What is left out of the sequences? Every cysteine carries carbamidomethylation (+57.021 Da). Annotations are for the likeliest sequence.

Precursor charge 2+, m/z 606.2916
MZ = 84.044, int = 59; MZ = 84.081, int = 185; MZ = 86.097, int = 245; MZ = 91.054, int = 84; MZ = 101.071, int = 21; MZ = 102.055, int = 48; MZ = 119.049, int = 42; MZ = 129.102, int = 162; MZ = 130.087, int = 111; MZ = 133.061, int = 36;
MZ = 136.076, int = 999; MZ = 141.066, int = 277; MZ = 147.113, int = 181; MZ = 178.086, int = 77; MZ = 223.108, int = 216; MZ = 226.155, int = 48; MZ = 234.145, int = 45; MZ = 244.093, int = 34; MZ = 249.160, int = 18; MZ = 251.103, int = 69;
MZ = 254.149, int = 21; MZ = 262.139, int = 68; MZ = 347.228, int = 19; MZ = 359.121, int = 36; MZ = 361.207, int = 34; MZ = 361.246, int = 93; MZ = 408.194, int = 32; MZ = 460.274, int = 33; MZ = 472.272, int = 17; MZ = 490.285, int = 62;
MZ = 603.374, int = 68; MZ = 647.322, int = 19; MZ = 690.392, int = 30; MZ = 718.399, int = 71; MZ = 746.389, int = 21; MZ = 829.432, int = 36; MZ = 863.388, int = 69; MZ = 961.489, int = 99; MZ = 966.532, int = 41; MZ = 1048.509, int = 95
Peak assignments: 84.044 immonium E-H2O; 84.081 immonium K-NH3; 86.097 immonium L/I; 101.071 immonium Q; 102.055 immonium E; 129.102 y1-H2O; 130.087 y1-NH3; 136.076 immonium Y; 147.113 y1; 223.108 a2; 244.093 int. DQ; 251.103 b2; 359.121 int. DQD; 361.246 y3; 472.272 y4-H2O; 490.285 y4; 603.374 y5; 718.399 y6; 829.432 y7-NH3; 961.489 y8; 1048.509 y9
Top hit: YSDQDIETLK
How sure: 99%
Mods: none; Formula: C52H82N12O21; Calculated mass: 1210.5717 Da; Mass error: -2.6 ppm; Intensity explained: 74%; Backbone bonds with an ion: 7 of 9; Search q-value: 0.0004; Neutral mass: 1210.569 Da

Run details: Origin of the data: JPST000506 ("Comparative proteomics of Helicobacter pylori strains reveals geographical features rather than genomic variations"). The proteins underwent trypsin digestion.